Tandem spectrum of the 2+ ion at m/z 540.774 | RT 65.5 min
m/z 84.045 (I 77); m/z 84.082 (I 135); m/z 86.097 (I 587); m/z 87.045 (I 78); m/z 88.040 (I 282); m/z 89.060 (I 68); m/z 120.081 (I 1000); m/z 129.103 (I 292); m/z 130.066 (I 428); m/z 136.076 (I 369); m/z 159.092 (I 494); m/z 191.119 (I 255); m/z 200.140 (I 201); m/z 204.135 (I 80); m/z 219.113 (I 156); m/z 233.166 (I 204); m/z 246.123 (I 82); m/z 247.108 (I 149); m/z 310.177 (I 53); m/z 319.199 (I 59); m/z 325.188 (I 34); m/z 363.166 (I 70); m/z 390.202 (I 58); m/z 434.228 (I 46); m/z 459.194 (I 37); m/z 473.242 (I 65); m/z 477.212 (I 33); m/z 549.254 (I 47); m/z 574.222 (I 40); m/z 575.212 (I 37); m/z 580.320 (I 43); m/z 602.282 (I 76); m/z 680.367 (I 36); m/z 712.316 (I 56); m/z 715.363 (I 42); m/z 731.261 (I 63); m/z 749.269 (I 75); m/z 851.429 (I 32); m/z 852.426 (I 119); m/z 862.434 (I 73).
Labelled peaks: 310.177 is y2 +YK, 473.242 is y3 +Y, 602.282 is y4 +E, 715.363 is y5 +I, 862.434 is y6 +F, 219.113 is b2 +FA, 129.103 is y1-H2O, 191.119 is a2, 390.202 is int FIE, 84.045 is imm(E-H2O), 84.082 is imm(K-NH3), 86.097 is imm(L/I), 120.081 is imm(F), 136.076 is imm(Y)
What it could be:
#1 FAFIEYYK: 0.99
PTMs: none | Molecular formula: C56H73N9O13 | Bonds covered: 5 of 7 | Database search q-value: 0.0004 | Source protein: RNA-binding protein, putative (PF3D7_1004400, Q8IJZ3) | Position in protein: 366-373 | Organism: Plasmodium falciparum

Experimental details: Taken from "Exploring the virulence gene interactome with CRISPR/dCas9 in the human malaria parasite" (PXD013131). Sample: Plasmodium falciparum 3D7. Recorded for this sample: strain: 3D7. The sample was digested using trypsin. The instrument in this experiment was Q Exactive HF-X; ions were fragmented by HCD.